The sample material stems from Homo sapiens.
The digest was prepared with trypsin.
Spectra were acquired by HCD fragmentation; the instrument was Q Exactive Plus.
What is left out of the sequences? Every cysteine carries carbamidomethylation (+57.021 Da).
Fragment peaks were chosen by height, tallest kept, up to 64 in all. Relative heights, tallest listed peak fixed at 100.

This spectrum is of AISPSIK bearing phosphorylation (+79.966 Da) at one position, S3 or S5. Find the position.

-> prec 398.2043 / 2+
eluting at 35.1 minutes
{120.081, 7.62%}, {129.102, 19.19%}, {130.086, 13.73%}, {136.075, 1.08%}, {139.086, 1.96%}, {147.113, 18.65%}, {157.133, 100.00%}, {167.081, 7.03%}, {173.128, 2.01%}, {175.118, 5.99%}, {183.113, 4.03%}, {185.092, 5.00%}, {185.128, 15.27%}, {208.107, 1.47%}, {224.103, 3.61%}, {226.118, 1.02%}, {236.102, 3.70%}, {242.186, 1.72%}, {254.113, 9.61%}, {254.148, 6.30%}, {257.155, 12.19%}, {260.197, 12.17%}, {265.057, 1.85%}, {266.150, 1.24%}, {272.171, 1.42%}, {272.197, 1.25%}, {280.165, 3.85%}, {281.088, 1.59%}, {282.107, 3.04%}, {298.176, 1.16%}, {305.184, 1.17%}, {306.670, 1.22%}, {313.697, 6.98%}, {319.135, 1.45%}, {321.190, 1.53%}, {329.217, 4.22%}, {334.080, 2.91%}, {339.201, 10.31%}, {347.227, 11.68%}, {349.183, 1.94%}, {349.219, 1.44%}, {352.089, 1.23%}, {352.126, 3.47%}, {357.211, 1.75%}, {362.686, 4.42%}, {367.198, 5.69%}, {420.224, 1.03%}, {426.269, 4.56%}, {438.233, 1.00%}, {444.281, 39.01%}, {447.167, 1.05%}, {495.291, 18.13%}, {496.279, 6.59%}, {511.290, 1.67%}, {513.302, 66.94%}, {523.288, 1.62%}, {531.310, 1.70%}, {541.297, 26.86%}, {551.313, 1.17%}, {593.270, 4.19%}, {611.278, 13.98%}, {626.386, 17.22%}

The answer is S3, corresponding to AIS(+79.97)PSIK. y3 at 347.227, b3 at 352.126 and y4 at 444.281 will fit S3 but will not fit S5.

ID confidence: 95%
Fragment annotation: 129.102 y1-H2O; 130.086 y1-NH3; 147.113 y1; 157.133 a2; 167.081 int(PS-H2O); 185.092 int(PS); 185.128 b2; 242.186 y2-H2O; 254.148 b3-H3PO4; 257.155 y5-H3PO4++; 260.197 y2; 265.057 int(S(+79.97)P); 280.165 int(PSI-H2O); 281.088 int(IS(+79.97)); 298.176 int(PSI); 313.697 y6-H3PO4++; 329.217 y3-H2O; 334.080 int(S(+79.97)PS-H2O); 347.227 y3; 349.219 p-H3PO4++; 352.089 int(S(+79.97)PS); 352.126 b3; 362.686 y6++; 426.269 y4-H2O; 438.233 b5-H3PO4; 444.281 y4; 513.302 y5-H3PO4; 551.313 b6-H3PO4; 593.270 y5-H2O; 611.278 y5; 626.386 y6-H3PO4